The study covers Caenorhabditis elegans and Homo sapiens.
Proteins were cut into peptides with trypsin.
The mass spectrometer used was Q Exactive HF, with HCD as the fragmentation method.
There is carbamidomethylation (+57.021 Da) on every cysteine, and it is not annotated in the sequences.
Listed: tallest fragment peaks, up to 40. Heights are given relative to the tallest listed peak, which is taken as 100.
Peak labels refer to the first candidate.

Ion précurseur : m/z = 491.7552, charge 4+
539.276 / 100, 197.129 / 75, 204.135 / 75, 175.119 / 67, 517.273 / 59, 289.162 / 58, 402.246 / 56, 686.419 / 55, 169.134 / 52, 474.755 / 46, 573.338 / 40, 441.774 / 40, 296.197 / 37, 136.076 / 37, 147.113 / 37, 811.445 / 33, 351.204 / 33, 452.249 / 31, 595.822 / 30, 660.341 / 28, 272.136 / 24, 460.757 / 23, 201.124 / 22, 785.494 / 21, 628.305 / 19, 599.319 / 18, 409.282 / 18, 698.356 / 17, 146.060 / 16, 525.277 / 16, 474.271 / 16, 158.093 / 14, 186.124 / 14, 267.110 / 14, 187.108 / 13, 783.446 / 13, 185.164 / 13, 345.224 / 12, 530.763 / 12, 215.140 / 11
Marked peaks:
539.28	b9 2+
175.12	y1
517.27	y4
289.16	y2
402.25	y3
474.76	b8 2+
811.45	b7
595.82	b10 2+
660.34	b11 2+
272.14	y2-NH3
628.31	y5-NH3
698.36	b6
158.09	y1-NH3
267.11	int. HE
783.45	a7
530.76	b9-NH3 2+
Assignment: GRLENQLHELEQDLNR
Estimated confidence: 0.99
Runners-up: none
Mods: none
Chemical formula: C81H134N28O29
Calculated monoisotopic mass: 1962.9872 Da
Precursor error: +2.3 ppm
Bonds covered: 10 of 15
Source protein: Myosin-11 (nmy-1, Q20641)
Residues: 1029-1044
Residues whose order the peaks leave open: G1-Q6